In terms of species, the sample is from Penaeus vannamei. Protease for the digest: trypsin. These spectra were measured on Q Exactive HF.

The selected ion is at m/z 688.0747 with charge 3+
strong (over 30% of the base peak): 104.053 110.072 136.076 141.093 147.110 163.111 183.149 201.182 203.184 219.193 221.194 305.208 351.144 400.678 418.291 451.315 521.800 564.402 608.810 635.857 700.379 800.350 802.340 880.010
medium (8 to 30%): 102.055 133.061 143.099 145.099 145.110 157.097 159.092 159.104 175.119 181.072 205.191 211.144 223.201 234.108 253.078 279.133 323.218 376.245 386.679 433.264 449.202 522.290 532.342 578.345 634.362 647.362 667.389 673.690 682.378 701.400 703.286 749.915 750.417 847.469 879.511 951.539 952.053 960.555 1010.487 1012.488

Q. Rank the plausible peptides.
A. (+304.21)-ARPGLQDLDEVIK(+304.21)
Confidence: 0.99
Alternatives: none

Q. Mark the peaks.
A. 451.315 = y(1); 700.379 = b(10)++; 635.857 = b(9)++; 521.800 = b(7)++; 564.402 = y(2); 750.417 = b(11)++ 13C; 749.915 = b(11)++; 376.245 = b(1); 578.345 = b(8)++; 532.342 = b(2); 102.055 = imm(E)

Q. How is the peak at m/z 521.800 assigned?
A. Ion: b(7)++. m/z: 521.800. Corresponds to the first 7 residues (ARPGLQD), charge 2+.

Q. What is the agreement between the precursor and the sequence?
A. The expected m/z is 688.0754, making the error -1.0 ppm.

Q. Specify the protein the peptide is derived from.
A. DnaJ-like protein subfamily C member 3 (C7M84_008963, A0A3R7SS71), residues 64 to 76.

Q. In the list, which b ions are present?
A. b1, b2, b7, b8, b9, b10 and b11.